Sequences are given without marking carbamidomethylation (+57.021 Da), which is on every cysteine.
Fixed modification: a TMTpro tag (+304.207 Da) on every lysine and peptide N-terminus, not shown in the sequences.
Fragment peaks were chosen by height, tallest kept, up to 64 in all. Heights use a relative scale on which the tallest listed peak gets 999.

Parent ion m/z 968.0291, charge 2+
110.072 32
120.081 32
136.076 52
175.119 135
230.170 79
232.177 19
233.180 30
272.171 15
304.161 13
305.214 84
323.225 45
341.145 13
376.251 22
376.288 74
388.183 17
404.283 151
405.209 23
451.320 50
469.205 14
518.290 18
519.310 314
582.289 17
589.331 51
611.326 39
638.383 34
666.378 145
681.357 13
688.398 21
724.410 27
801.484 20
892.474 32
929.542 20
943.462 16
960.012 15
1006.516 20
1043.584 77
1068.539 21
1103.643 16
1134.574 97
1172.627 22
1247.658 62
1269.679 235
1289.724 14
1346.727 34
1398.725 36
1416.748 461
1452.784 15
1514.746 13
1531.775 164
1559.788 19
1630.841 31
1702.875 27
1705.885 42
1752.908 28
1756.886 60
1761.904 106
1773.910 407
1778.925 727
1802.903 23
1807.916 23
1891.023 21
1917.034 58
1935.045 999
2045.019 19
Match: VDFPENQLVALTER
Estimated confidence: 0.99
Competing matches: n/a
Chemical formula: C80[13C]7H140N20[15N]2O27
Calculated monoisotopic mass: 1934.0434 Da
Precursor mass error: +0.1 ppm
Bonds covered: 13 of 13
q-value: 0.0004
From protein: Malate dehydrogenase (MDH2, A0A9F2WB68)
Observed mass: 1934.044 Da
Peaks accounted for: [(175.119, "y1+"), (304.161, "y2+"), (405.209, "y3+"), (518.290, "y4+"), (589.331, "y5+"), (688.398, "y6+"), (801.484, "y7+"), (929.542, "y8+"), (1043.584, "y9+"), (1172.627, "y10+"), (1269.679, "y11+"), (1416.748, "y12+"), (1531.775, "y13+"), (404.283, "b1+"), (519.310, "b2+"), (666.378, "b3+"), (892.474, "b5+"), (1006.516, "b6+"), (1134.574, "b7+"), (1247.658, "b8+"), (1346.727, "b9+"), (388.183, "y3-NH3+"), (1398.725, "y12-H2O+"), (1514.746, "y13-NH3+"), (376.288, "a1+"), (638.383, "a3+"), (1935.045, "p+"), (341.145, "PEN internal"), (469.205, "PENQ internal"), (582.289, "PENQL internal"), (681.357, "PENQLV internal"), (120.081, "Imm-F"), (305.214, "cleaved tag")]

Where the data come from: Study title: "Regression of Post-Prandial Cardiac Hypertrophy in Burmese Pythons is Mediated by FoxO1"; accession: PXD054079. Taxon: Python bivittatus. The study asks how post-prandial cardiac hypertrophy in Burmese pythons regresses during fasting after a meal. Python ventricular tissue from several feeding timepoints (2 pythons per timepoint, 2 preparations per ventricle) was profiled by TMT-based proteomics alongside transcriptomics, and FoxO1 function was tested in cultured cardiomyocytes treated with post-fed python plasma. Recorded for this sample: material: heart ventricle tissue; mixed: pooled feeding timepoints (TMT multiplex). The enzyme used for digestion was trypsin. The spectra were recorded on Q Exactive HF-X. Fragment peaks have been charge-reduced to 1+ wherever their charge could be determined.